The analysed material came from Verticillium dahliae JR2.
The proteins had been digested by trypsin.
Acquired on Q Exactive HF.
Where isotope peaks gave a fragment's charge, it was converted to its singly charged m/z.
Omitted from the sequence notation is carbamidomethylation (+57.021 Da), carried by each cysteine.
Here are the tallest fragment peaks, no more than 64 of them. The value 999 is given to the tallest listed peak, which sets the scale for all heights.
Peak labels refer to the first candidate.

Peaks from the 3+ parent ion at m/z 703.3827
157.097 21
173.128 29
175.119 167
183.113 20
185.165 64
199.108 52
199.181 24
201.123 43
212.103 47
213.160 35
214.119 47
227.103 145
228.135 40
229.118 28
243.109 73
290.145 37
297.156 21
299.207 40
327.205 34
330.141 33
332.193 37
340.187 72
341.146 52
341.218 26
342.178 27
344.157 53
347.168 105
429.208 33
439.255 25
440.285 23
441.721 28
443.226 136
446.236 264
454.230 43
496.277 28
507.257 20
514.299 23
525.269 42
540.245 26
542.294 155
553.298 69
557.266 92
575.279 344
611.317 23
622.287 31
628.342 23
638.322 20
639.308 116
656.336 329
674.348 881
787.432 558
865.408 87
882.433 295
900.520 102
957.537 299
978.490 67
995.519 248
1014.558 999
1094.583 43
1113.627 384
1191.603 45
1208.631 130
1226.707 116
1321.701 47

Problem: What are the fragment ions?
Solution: 157.10 -> internal VG; 173.13 -> a2; 175.12 -> y1; 183.11 -> b2-H2O; 185.17 -> internal IV-CO; 199.11 -> internal PE-CO; 201.12 -> b2; 212.10 -> internal NP; 213.16 -> internal IV; 214.12 -> internal VN; 227.10 -> internal PE; 228.14 -> internal QV; 229.12 -> internal VE; 243.11 -> internal NQ; 290.15 -> y2; 297.16 -> b3-H2O; 327.21 -> internal IVGG; 330.14 -> y3-NH3; 340.19 -> internal PEI; 341.15 -> internal NPE; 341.22 -> internal GGLI; 342.18 -> internal NQV; 344.16 -> internal TNQ; 347.17 -> y3; 429.21 -> y4-NH3; 439.26 -> internal PEIV; 443.23 -> b4; 446.24 -> y4; 454.23 -> internal NPEI; 496.28 -> internal PEIVG; 514.30 -> a5; 525.27 -> b5-NH3; 542.29 -> b5; 553.30 -> internal PEIVGG; 557.27 -> y5-H2O; 575.28 -> y5; 628.34 -> a6; 638.32 -> b6-H2O; 639.31 -> b6-NH3; 656.34 -> b6; 674.35 -> y6; 787.43 -> y7; 865.41 -> b8-NH3; 882.43 -> b8; 900.52 -> y8; 957.54 -> y9; 978.49 -> b9-NH3; 995.52 -> b9; 1014.56 -> y10; 1094.58 -> b10; 1113.63 -> y11; 1191.60 -> b12-NH3; 1208.63 -> b12; 1226.71 -> y12; 1321.70 -> b13

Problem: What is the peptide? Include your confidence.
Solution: VTNQVNPEIVGGLIVEVGDR (0.99)

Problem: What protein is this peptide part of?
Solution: ATP synthase subunit 5, mitochondrial (BJF96_g885, A0A2J8CW02), residues 185 to 204.